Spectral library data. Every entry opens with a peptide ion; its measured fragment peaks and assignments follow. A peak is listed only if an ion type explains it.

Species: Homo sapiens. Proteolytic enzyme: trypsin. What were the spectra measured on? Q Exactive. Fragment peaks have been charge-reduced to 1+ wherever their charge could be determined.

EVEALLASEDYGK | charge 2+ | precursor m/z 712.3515
129.1034 28 y1-H2O
130.0874 10 y1-NH3
136.0767 27 imm. Y
147.1137 14 y1
157.1347 9 int(AL-CO)
159.0779 6 int(AS)
173.0934 7 int(EA-CO)
185.1296 11 int(AL)
186.1248 7 y2-H2O
199.1818 8 int(LL-CO)
201.0886 41 int(EA)
201.1248 100 a2
204.1359 35 y2
211.1094 40 b2-H2O
217.0839 9 int(SE)
227.1770 7 int(LL)
229.1198 35 b2
298.2148 5 int(ALL)
300.1569 11 int(VEA)
314.1731 17 int(EAL)
332.1107 21 int(SED)
340.1523 64 b3-H2O
358.1633 28 b3
367.1989 65 y3
403.1501 15 int(ASED)
411.1898 37 b4-H2O
429.2020 15 b4
482.2284 30 y4
611.2716 14 y5
698.3045 52 y6
751.3383 6 y7-H2O
769.3421 70 y7
882.4264 56 y8
995.5095 21 y9
1066.5566 12 y10
1195.5934 11 y11
Reliability: very strong

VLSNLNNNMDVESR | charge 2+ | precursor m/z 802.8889
175.1202 31 y1
183.1134 8 int(LS-H2O)
185.1662 69 a2
200.1414 10 int(NL-CO)
201.1245 9 int(LS)
202.0837 31 int(SN)
213.1614 38 b2
228.1358 14 int(NL)
229.0950 6 int(NN)
245.1275 5 y2-NH3
262.1530 45 y2
282.1841 8 b3-H2O
297.1577 6 int(LSN-H2O)
300.1911 8 b3
315.1708 18 int(LSN)
391.1972 26 y3
490.2657 49 y4
605.2943 30 y5
736.3361 25 y6
850.3765 30 y7
964.4217 50 y8
1061.4460 29 y9-NH3
1078.4662 100 y9
1174.5269 6 y10-NH3
1191.5529 30 y10
1305.5963 18 y11
1375.5961 17 y12-NH3
1392.6278 56 y12
Reliability: very strong

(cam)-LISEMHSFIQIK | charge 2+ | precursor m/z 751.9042
120.0820 10 imm. F
129.1034 12 y1-H2O
130.0874 9 y1-NH3
143.1190 100 a1
147.1139 14 y1
201.1252 3 int(IS)
242.1520 5 int(IQ)
256.2039 65 a2
260.1990 9 y2
284.1992 10 b2
353.2218 4 b3-H2O
370.2484 3 y3-H2O
371.2315 8 b3
482.2661 6 b4-H2O
485.1873 6 int(SEMH)
500.2765 4 b4
501.3423 4 y4
613.3143 4 b10-H2O²⁺
648.4155 6 y5
735.4476 13 y6
768.3708 6 b6
837.3925 4 b7-H2O
855.4011 6 b7
872.5065 7 y7
984.4705 4 b8-H2O
1115.5657 6 b9
1219.6263 32 y10
1243.6245 3 b10
1332.7109 5 y11
Reliability: strong